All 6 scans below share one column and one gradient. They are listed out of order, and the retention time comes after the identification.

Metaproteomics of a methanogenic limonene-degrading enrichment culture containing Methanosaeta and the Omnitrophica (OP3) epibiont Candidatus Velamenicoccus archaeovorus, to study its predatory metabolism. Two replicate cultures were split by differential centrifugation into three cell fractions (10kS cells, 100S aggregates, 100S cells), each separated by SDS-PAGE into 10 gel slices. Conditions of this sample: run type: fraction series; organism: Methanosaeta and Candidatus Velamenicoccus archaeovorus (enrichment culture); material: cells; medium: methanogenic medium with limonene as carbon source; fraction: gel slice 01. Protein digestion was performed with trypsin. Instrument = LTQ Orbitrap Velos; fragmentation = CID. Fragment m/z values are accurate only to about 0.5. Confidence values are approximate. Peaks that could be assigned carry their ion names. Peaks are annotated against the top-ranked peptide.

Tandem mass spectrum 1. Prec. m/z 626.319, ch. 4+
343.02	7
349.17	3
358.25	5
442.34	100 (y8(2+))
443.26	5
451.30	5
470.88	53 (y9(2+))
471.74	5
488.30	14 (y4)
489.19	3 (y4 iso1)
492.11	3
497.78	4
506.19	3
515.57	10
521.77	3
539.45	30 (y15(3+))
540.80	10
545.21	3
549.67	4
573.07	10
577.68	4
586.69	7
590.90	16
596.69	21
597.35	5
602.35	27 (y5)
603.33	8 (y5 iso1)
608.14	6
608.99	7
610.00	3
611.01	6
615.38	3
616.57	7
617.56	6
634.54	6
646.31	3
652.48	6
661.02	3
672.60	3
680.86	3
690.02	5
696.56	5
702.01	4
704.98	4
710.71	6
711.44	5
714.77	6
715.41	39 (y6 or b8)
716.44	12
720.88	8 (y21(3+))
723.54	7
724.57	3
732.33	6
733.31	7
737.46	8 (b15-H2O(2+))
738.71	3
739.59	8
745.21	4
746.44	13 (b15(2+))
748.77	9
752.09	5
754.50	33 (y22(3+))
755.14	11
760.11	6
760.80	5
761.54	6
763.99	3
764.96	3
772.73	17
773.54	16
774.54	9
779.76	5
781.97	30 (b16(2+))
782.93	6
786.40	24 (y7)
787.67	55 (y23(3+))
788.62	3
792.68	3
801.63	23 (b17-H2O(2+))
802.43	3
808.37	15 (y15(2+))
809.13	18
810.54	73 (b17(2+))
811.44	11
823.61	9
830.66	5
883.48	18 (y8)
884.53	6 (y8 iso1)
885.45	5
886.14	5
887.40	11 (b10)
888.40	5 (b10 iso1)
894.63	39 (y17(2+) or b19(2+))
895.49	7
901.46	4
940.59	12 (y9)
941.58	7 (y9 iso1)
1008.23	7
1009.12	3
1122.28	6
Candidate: AAVTGDTVGDPYKDTAGPAINPMIK
Certainty: high, 99%
Not ruled out: none
Elution time: 47.2 minutes

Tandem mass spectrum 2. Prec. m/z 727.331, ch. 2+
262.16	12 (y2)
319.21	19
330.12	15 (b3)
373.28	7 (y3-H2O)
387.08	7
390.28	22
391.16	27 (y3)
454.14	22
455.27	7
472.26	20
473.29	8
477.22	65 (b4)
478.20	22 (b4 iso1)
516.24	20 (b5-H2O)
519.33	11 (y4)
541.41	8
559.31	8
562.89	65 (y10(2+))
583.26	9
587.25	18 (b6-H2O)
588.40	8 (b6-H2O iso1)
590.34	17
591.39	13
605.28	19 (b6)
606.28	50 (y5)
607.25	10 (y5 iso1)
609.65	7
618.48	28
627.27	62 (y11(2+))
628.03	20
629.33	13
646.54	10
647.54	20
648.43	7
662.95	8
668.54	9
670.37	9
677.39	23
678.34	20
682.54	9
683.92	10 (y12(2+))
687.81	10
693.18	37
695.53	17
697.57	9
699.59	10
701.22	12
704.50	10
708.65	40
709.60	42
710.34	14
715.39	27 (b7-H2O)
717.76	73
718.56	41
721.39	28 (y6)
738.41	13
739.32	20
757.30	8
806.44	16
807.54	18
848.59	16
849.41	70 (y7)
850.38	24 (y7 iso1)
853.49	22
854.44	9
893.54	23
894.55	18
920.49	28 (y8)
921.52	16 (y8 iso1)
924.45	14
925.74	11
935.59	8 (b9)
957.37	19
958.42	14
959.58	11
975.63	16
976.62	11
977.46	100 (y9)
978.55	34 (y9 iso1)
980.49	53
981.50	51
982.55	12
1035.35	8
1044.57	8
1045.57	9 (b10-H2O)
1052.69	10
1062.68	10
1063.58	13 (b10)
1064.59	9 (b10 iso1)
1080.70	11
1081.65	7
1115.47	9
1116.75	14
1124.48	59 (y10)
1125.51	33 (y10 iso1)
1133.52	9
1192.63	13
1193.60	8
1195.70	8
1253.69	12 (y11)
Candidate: SLEFGAQDSQESR
Certainty: high, 99%
Not ruled out: none
Elution time: 30.4 minutes

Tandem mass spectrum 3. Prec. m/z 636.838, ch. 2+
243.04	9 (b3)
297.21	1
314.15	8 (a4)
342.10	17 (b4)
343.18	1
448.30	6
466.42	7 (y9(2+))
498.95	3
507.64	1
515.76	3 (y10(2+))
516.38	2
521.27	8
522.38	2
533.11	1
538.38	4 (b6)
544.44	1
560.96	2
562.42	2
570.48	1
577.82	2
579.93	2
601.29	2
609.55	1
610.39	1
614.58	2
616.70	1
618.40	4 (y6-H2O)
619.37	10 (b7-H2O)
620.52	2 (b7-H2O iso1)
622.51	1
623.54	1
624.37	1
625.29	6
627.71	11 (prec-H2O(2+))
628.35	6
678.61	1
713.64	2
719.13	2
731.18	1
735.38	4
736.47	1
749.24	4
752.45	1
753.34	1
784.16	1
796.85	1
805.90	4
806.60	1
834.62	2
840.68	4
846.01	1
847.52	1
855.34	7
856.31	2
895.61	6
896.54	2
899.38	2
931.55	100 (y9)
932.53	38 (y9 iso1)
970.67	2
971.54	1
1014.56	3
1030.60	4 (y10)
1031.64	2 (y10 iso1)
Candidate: GGQVPVVDFAGAR
Certainty: high, 99%
Not ruled out: none
Elution time: 43.3 minutes

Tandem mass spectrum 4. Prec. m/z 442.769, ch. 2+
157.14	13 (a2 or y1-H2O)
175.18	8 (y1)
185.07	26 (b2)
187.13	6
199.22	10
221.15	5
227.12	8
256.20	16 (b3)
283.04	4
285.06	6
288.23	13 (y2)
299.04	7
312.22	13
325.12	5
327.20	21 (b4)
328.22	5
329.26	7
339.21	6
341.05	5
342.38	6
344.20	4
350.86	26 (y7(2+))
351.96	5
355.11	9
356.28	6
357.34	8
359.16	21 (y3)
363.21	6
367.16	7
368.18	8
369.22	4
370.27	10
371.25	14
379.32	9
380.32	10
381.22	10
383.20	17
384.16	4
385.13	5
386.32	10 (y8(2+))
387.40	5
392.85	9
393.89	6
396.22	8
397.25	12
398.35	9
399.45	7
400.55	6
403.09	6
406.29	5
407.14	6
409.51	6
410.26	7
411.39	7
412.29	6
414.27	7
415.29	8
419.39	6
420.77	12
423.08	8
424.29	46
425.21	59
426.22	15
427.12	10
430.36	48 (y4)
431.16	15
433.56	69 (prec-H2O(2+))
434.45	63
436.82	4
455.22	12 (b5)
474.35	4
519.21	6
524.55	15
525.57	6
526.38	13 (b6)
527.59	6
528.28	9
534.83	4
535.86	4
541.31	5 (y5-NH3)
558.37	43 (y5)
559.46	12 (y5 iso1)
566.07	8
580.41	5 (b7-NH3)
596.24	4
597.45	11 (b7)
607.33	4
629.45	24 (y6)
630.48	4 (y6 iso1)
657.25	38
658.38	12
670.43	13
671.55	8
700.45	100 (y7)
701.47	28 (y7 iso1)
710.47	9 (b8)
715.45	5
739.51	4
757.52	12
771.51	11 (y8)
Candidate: LAAAQAAIR
Certainty: high, 99%
Not ruled out: none
Elution time: 19.0 minutes

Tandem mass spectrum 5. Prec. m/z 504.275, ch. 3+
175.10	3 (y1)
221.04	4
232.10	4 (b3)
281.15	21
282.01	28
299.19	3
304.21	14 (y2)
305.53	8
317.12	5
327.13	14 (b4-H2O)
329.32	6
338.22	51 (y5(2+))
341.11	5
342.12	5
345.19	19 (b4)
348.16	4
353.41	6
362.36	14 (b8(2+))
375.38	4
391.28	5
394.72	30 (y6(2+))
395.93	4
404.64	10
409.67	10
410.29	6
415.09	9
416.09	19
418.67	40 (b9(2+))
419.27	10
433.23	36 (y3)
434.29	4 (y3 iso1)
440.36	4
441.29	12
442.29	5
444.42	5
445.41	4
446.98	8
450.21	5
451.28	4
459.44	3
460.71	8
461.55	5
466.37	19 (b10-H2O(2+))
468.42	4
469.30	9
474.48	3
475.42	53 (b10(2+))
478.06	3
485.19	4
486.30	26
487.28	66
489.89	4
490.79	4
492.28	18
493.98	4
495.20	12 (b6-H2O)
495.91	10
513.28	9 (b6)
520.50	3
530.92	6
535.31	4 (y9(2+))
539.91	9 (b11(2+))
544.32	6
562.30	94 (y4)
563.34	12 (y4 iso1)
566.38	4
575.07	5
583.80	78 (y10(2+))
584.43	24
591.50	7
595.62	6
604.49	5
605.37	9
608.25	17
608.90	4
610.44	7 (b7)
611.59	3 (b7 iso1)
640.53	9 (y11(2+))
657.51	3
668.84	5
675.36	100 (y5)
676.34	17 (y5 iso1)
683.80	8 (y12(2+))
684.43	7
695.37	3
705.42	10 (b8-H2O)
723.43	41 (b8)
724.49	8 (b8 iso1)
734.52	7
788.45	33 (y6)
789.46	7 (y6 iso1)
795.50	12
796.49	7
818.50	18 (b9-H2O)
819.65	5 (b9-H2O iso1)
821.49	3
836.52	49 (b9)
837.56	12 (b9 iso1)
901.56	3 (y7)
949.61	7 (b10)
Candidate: SGSLPAPLIIEEER
Certainty: high, 99%
Not ruled out: none
Elution time: 52.0 minutes

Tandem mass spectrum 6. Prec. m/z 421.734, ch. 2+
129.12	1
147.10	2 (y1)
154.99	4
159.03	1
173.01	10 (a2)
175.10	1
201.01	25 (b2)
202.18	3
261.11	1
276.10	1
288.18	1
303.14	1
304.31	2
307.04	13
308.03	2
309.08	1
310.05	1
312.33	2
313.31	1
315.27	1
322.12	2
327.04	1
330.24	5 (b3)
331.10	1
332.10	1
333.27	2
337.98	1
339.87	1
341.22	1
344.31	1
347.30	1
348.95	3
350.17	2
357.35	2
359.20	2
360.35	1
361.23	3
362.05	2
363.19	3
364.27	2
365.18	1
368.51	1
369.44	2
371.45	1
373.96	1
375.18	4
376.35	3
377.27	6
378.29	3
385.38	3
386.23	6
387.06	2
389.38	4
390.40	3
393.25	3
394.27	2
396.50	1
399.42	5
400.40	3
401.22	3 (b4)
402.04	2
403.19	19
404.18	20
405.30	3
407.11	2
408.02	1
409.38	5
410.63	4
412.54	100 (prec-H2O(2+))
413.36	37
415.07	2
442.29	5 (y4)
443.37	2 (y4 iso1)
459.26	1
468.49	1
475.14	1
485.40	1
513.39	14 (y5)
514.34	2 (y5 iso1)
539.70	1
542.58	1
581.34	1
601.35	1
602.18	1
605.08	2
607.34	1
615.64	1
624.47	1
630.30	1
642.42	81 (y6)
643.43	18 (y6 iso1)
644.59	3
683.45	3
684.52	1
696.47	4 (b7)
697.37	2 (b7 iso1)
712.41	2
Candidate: AEEAPVVK
Certainty: fairly high, 95%
Not ruled out: none
Elution time: 13.5 minutes